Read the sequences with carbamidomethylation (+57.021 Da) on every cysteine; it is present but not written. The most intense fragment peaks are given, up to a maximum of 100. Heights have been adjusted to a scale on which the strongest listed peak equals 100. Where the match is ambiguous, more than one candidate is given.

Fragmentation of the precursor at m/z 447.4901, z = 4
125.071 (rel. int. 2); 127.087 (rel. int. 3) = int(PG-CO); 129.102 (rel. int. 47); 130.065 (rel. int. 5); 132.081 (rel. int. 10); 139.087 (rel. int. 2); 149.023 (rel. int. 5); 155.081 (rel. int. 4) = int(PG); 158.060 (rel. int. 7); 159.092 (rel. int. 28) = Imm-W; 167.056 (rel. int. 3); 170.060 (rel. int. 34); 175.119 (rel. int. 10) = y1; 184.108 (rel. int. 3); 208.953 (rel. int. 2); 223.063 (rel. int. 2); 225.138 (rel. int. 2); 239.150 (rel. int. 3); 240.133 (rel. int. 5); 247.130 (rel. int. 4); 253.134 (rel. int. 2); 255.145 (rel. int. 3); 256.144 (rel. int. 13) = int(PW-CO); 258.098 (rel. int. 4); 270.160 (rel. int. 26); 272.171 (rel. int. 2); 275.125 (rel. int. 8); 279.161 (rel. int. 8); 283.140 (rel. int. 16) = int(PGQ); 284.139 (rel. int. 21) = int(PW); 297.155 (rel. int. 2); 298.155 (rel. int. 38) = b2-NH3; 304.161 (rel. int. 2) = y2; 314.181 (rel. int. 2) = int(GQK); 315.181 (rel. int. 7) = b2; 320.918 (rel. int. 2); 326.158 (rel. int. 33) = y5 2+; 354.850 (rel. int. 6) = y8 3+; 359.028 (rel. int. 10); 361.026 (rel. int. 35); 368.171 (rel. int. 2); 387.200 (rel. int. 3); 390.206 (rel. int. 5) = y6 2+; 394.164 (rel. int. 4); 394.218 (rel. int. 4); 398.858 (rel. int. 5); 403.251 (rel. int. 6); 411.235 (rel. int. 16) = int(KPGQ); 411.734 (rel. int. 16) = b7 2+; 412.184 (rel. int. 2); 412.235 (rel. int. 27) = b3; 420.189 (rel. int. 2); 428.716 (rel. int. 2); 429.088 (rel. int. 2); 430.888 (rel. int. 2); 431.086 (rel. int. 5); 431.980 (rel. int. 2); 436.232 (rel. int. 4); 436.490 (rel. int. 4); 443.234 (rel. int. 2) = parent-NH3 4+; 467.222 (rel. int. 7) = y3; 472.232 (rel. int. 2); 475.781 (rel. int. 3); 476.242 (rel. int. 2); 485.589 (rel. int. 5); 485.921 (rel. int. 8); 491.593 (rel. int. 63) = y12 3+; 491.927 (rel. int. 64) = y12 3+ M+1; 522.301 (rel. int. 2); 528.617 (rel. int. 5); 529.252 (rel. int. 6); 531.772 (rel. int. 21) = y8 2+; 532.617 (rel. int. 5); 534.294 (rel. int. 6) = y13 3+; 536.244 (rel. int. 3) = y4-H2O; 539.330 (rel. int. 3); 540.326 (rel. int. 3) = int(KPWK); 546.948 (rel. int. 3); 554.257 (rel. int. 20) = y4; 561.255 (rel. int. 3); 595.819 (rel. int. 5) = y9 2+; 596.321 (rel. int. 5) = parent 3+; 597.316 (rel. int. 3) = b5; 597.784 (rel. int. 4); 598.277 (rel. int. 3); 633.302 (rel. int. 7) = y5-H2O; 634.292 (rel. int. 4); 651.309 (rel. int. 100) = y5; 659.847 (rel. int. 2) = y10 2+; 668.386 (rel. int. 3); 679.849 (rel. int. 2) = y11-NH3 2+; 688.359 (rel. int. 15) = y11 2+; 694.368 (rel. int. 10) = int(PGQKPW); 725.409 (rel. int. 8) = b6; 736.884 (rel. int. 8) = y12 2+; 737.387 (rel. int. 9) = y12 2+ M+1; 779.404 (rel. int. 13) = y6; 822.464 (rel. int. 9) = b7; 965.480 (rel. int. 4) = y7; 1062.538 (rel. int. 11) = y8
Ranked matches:
  WKPGQKPWKPSYER (99%)
Intensity explained: 65%
Bonds covered: 13 of 13
Order not shown by the fragments: none

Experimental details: The origin of the sample is Homo sapiens. Proteins were cut into peptides with trypsin. The method of fragmentation was HCD.